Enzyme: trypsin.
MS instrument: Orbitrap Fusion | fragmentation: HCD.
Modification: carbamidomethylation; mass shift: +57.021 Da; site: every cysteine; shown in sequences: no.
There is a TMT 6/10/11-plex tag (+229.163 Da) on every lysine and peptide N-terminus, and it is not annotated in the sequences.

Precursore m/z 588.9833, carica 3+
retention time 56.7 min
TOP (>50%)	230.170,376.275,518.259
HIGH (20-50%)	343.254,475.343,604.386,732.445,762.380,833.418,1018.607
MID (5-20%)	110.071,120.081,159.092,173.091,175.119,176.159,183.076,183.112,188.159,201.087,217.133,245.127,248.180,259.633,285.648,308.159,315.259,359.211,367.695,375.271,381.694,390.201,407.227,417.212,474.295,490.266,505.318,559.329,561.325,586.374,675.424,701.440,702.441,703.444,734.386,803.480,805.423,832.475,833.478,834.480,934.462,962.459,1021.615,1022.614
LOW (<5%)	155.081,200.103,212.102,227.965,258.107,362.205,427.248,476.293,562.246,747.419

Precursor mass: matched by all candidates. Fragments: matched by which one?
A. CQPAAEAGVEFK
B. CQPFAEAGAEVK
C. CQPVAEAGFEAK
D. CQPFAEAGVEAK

Selected: B, CQPFAEAGAEVK. Matched ions (b and y): 3 for A, 11 for B, 3 for C and 9 for D.

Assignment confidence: near certain
Peak labels:
imm. F 120.081
AE-CO internal 173.091
AE-H2O internal 183.076
AGA internal 200.103
AE internal 201.087
PF-CO internal 217.133
tag ion 230.170
PF internal 245.127
EAG internal 258.107
a1 362.205
y1 376.275
b1 390.201
y2 475.343
a2 490.266
b2 518.259
y3-H2O 586.374
y3 604.386
y4 675.424
y5 732.445
a4 734.386
b4 762.380
y6 803.480
a5 805.423
b5 833.418
a6 934.462
b6 962.459